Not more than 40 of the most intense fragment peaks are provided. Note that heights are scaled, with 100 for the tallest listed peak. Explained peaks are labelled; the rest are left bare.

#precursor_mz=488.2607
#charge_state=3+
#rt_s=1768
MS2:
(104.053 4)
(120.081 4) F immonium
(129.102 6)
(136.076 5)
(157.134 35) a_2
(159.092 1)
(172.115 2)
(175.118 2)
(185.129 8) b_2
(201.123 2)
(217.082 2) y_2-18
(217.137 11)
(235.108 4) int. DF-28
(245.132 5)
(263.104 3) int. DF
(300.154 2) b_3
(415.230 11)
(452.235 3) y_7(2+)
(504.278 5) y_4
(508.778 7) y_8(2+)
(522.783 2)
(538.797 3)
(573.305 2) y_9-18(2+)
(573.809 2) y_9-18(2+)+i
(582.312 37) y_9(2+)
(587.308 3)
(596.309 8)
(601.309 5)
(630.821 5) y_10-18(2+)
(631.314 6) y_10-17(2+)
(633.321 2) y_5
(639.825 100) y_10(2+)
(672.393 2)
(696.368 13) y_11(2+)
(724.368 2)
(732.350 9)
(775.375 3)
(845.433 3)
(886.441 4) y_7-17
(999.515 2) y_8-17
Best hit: ALDFLNREIRES (0.99)
Molecular formula: C63H103N19O21; Error: +1.8 ppm; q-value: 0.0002; Species: Akkermansia muciniphila; Measured neutral mass: 1461.760 Da
Likely also present: MLMWPNGK/2 at m/z 488.74, with b_2 245.13, y_4 415.23, y_5 601.31, y_6 732.35, y_7 845.43

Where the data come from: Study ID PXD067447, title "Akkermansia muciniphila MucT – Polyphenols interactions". The material is from Akkermansia muciniphila ATCC BAA-835. Experimental condition: strain: MucT (ATCC BAA-835); material: cells; medium: basal medium; treatment: vehicle control; time: 12 h. Digest: trypsin. The mass spectrometer used was Orbitrap Exploris 480, with HCD as the fragmentation method.